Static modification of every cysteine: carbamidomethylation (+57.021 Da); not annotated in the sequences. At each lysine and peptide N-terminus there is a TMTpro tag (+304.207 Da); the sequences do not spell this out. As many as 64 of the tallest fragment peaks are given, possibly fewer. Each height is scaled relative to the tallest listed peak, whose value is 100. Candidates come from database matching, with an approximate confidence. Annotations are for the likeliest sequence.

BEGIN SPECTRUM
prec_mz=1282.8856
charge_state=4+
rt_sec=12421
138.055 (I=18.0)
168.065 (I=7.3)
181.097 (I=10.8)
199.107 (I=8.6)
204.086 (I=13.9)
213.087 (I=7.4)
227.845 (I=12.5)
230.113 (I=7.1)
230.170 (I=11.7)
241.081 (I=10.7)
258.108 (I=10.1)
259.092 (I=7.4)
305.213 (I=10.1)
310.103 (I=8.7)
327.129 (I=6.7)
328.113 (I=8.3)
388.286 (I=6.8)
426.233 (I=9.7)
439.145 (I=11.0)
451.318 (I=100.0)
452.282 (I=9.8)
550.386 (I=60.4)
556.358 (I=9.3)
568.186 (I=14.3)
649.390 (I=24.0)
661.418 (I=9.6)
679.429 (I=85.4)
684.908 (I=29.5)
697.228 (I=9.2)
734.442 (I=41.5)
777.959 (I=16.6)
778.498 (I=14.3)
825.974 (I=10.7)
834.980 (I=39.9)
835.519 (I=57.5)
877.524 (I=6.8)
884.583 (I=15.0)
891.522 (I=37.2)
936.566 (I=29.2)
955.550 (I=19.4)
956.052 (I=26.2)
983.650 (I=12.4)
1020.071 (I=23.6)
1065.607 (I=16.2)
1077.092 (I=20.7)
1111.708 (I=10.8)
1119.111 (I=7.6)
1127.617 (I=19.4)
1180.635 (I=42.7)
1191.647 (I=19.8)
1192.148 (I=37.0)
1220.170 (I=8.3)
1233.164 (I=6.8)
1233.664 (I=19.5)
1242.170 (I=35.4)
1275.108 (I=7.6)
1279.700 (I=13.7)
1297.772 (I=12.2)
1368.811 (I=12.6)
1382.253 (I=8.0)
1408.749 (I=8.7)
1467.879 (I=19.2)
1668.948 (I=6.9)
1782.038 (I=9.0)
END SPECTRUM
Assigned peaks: 451.318 y1+ +K, 550.386 y2+ +V, 679.429 y3+ +E, 778.498 y4+ +V, 835.519 y5+ +G, 936.566 y6+ +T, 1065.607 y7+ +E, 1180.635 y8+ +D, 1279.700 y9+ +V, 1408.749 y10+ +E, 452.282 b1+ +F, 884.583 b2+ +K, 983.650 b3+ +V, 1111.708 b4+ +Q, 556.358 b4++, 1297.772 b6+ +GE, 649.390 b6++, 1368.811 b7+ +A, 684.908 b7++, 1467.879 b8+ +V, 734.442 b8++, 777.959 b9++ +S, 1668.948 b10+ +N, 834.980 b10++, 1782.038 b11+ +I, 891.522 b11++, 955.550 b12++ +Q, 1020.071 b13++ +E, 1077.092 b14++ +N, 1127.617 b15++ +T, 1191.647 b16++ +Q, 1242.170 b17++ +T, 661.418 y3-H2O+, 825.974 b10-H2O++, 1119.111 b15-NH3++, 1233.164 b17-H2O++, 1233.664 b17-NH3++, 181.097 internal TP-H2O, 199.107 internal TP, 230.113 internal TQ, 241.081 internal EE-H2O, 258.108 internal QE, 259.092 internal EE, 426.233 internal PTVQ, 305.213 tag ion, 956.052 b12++ M+1, 1192.148 b16++ M+1
Match: FKVQGEAVSNIQENTQTPTVQEES(+79.97)EEEEVDETGVEVK
Estimated probability: 45%
Other possibilities: FKVQGEAVSNIQENTQT(+79.97)PTVQEESEEEEVDETGVEVK, probability 35%; FKVQGEAVSNIQENTQTPT(+79.97)VQEESEEEEVDETGVEVK, probability 20%
Localization is not certain.
Protein: Nascent polypeptide-associated complex subunit alpha (NACA, Q13765)
Protein's organism: Homo sapiens
Observed mass: 5127.513 Da

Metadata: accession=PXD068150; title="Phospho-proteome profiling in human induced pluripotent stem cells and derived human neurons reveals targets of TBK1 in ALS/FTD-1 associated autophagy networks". The biological material was derived from Homo sapiens. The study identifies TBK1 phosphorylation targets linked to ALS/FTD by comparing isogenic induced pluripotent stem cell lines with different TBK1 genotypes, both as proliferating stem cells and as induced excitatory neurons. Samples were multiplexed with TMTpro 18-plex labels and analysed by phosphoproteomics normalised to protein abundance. Recorded for this sample: method: TMTpro 18-plex, Orbitrap HCD MS2. Protein cleavage by trypsin. Ions fragmented via HCD.